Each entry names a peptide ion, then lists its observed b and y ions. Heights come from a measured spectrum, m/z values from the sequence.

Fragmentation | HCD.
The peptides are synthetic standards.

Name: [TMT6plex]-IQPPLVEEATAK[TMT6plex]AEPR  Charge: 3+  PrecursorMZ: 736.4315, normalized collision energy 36
175.119 150 y1+
272.172 999 y2+
343.254 480 b1+
401.214 30 y3+
415.258 10 y5++
450.777 20 y6++
471.313 879 b2+
472.251 40 y4+
501.301 50 y7++
536.819 170 y8++
568.366 40 b3+
601.341 120 y9++
665.862 60 y10++
715.396 90 y11++
771.938 40 y12++
778.502 230 b5+
820.464 260 y13++
829.509 40 y5+
868.522 120 b12++
868.991 919 y14++
877.571 120 b6+
900.546 60 y6+
904.040 90 b13++
933.020 80 y15++
968.561 509 b14++
1001.594 100 y7+
1006.613 80 b7+
1017.088 70 b15++
1072.631 100 y8+
1135.656 60 b8+
1201.674 90 y9+
1206.693 20 b9+
1307.741 10 b10+
1330.716 140 y10+
1378.778 10 b11+
1429.785 60 y11+
1542.869 30 y12+
1639.922 90 y13+
1736.974 60 y14+

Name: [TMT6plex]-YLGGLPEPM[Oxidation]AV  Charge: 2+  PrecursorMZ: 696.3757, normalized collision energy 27
189.123 30 y2+
336.159 40 y3+
433.212 849 y4+
506.318 30 b2+
563.339 20 b3+
620.361 60 b4+
659.307 210 y6+
733.445 749 b5+
830.497 10 b6+
959.540 999 b7+
1203.628 20 b9+

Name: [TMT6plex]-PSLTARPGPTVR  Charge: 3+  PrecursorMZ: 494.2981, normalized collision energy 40
175.119 739 y1+
236.648 30 y4++
274.187 50 y2+
313.685 70 y6++
375.235 20 y3+
391.735 20 y7++
414.255 290 b2+
427.254 100 y8++
428.266 140 b6++
472.288 110 y4+
477.778 20 y9++
505.303 200 b8++
527.339 250 b3+
529.309 230 y5+
534.320 30 y10++
553.830 20 b9++
577.836 50 y11++
604.353 170 b10++
626.362 999 y6+
628.387 240 b4+
653.888 110 b11++
699.424 120 b5+
853.500 20 y8+
1106.652 10 b9+

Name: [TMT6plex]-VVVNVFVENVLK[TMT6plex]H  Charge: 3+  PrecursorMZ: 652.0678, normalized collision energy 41
156.077 999 y1+
257.171 70 y2++
329.239 190 b1+
428.307 250 b2+
513.335 330 y2+
527.375 310 b3+
626.419 310 y3+
641.418 999 b4+
725.487 80 y4+
740.487 779 b5+
839.530 120 y5+
887.555 280 b6+
968.573 80 y6+
986.624 70 b7+
1067.641 90 y7+

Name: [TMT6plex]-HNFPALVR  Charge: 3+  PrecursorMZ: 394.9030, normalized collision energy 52
175.119 949 y1+
184.118 539 b1++
241.140 170 b2++
274.187 130 y2+
367.229 999 b1+
387.271 100 y3+
458.309 200 y4+
481.272 160 b2+
555.361 90 y5+

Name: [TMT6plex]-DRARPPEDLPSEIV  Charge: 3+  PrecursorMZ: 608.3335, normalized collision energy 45
118.086 120 y1+
231.170 60 y2+
251.153 10 b2++
345.197 120 b1+
364.722 20 b4++
501.298 20 b2+
526.296 120 b7++
572.335 10 b3+
583.809 999 b8++
640.351 80 b9++
688.878 30 b10++
728.436 30 b4+
732.394 40 b11++
796.915 40 b12++

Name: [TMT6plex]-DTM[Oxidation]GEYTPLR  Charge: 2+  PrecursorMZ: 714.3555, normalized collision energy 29
175.119 999 y1+
345.197 777 b1+
385.256 444 y3+
446.245 222 b2+
486.303 111 y4+
593.280 55 b3+
649.367 500 y5+
779.344 166 b5+
835.431 166 y7+
942.408 111 b6+
1043.455 166 b7+
1083.514 55 y9+

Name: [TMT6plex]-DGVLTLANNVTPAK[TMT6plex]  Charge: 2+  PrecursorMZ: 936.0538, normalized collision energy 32
345.197 180 b1+
376.276 295 y1+
402.219 98 b2+
447.313 33 y2+
501.287 344 b3+
544.366 999 y3+
614.371 295 b4+
645.413 360 y4+
715.419 262 b5+
744.482 82 y5+
828.503 197 b6+
858.525 82 y6+
899.540 164 b7+
972.568 115 y7+
1013.583 82 b8+
1043.605 147 y8+
1127.626 98 b9+
1156.689 65 y9+
1226.694 115 b10+
1257.736 82 y10+
1327.742 115 b11+
1370.820 49 y11+
1495.832 16 b13+
1526.910 33 y13+

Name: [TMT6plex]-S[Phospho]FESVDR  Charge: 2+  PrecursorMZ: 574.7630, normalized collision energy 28
175.119 999 y1+
290.146 70 y2+
389.214 50 y3+
397.169 190 b1+
476.246 270 y4+
544.237 10 b2+
605.289 60 y5+
673.280 140 b3+
752.357 170 y6+
760.312 30 b4+
859.380 20 b5+
974.407 170 b6+

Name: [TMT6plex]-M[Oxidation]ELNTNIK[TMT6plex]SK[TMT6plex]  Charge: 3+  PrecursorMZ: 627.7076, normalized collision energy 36
376.276 519 y1+
377.206 150 b1+
410.786 320 y3++
463.308 839 y2+
467.328 430 y4++
506.248 200 b2+
524.350 480 y5++
574.874 270 y6++
631.895 589 y7++
688.437 839 y8++
709.908 220 b8++
752.959 999 y9++
820.566 500 y3+
834.423 110 b5+
933.650 160 y4+
948.466 140 b6+
1047.693 150 y5+
1262.783 110 y7+
1504.910 310 y9+
1505.840 300 b9+

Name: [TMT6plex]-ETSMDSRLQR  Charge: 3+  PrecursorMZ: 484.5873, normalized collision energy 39
175.119 110 y1+
303.178 30 y2+
330.201 999 y5++
359.213 60 b1+
416.262 80 y3+
460.260 50 b2+
518.750 30 b7++
547.292 130 b3+
639.321 30 b9++
678.333 40 b4+
793.360 250 b5+

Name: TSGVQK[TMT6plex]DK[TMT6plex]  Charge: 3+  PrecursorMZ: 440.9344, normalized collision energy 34
189.087 110 b2+
246.108 80 b3+
345.177 40 b4+
376.276 180 y1+
424.784 490 y3++
488.813 999 y4++
491.303 200 y2+
538.347 180 y5++
566.858 889 y6++
610.374 190 y7++